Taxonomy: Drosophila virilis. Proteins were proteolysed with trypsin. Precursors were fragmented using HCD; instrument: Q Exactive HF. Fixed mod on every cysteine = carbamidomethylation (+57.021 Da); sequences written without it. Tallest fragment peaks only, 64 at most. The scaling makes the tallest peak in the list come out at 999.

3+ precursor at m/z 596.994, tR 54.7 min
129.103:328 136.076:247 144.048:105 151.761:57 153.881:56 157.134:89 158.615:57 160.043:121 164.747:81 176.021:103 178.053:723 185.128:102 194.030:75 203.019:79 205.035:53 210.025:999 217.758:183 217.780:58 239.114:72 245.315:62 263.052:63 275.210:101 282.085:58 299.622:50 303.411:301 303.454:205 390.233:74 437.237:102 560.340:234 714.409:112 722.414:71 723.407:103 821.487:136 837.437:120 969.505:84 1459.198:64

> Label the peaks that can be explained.
y1-18 at 129.10, immonium Y at 136.08, a2 at 157.13, b2 at 185.13, y2 at 275.21, y3 at 390.23, y5 at 560.34, b7 at 722.41, y6 at 723.41, b8 at 821.49, y7 at 837.44

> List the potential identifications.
{"LAVTHSLVMNYGLDKK": "confident, 99%"}

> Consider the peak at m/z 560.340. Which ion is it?
Peak m/z 560.340 -> y5: the last 5 residues (GLDKK), charge 1+.

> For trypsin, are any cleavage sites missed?
1 in total, after K15.